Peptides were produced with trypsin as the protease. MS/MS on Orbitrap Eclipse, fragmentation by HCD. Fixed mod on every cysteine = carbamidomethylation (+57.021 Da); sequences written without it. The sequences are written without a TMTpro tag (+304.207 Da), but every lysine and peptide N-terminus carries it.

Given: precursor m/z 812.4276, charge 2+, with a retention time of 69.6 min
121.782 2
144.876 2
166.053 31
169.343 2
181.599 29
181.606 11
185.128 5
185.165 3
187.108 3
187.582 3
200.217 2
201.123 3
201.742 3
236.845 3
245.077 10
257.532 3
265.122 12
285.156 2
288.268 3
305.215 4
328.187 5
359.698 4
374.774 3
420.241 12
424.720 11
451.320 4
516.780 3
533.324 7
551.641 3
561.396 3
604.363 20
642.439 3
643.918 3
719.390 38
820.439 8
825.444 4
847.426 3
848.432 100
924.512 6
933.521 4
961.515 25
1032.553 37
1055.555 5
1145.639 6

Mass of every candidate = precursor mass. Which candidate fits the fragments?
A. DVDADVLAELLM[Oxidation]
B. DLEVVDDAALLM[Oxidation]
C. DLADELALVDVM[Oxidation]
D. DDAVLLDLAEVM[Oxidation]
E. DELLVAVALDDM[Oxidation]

C = DLADELALVDVM[Oxidation].

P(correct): 0.99
Assignments: 166.053 (y(1)), 265.122 (y(2)), 420.241 (b(1)), 533.324 (b(2)), 604.363 (b(3)), 719.390 (b(4)), 848.432 (b(5)), 961.515 (b(6)), 1032.553 (b(7)), 1145.639 (b(8)), 201.123 (y(2)-CH4SO), 820.439 (a(5)), 933.521 (a(6)), 185.128 (int. LA), 245.077 (int. DE), 328.187 (int. LVD), 305.215 (whole tag)